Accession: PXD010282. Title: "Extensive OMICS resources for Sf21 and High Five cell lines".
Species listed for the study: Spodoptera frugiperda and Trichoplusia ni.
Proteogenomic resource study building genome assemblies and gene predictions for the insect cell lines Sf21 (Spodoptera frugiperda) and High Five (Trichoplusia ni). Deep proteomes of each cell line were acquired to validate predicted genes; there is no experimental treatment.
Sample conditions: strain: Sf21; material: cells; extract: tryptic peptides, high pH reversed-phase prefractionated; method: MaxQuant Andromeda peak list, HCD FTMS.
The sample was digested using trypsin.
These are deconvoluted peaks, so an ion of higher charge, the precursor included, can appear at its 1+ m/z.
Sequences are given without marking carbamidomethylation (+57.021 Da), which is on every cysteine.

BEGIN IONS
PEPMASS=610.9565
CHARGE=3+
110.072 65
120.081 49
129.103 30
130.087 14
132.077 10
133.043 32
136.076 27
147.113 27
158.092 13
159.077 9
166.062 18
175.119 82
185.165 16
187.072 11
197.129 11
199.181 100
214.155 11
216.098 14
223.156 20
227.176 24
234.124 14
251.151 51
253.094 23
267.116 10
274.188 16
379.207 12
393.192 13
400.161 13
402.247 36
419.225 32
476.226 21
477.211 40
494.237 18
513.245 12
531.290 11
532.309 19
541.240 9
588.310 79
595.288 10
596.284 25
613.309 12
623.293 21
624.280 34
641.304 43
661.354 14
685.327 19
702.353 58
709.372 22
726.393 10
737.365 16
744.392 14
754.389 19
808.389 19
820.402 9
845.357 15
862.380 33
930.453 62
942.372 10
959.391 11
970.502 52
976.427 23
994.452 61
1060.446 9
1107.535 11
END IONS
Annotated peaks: 110.072 is H immonium, 120.081 is F immonium, 133.043 is C(cam) immonium, 158.092 is y1-NH3, 159.077 is int(GE-CO), 175.119 is y1, 187.072 is int(GE), 214.155 is a2, 216.098 is int(TN), 223.156 is int(IH-CO), 251.151 is int(IH), 253.094 is int(HD), 274.188 is y2, 379.207 is b3, 400.161 is int(HDF), 402.247 is y3, 476.226 is b4-H2O, 477.211 is b4-NH3, 494.237 is b4, 513.245 is int(IHDF), 531.290 is y4, 588.310 is y5, 613.309 is a5, 623.293 is b5-H2O, 624.280 is b5-NH3, 641.304 is b5, 685.327 is y6-NH3, 702.353 is y6, 726.393 is a6, 737.365 is b6-NH3, 754.389 is b6, 845.357 is y7-NH3, 862.380 is y7, 976.427 is y8, 1060.446 is y9-NH3
Matches:
#1 QIHDFITNCNGEQVR (firm)
Theoretical neutral mass: 1829.8479 Da
Share of listed intensity explained: 58%
Bonds covered: 12 of 14
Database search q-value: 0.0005
Residues whose order the peaks leave open: Q1-H3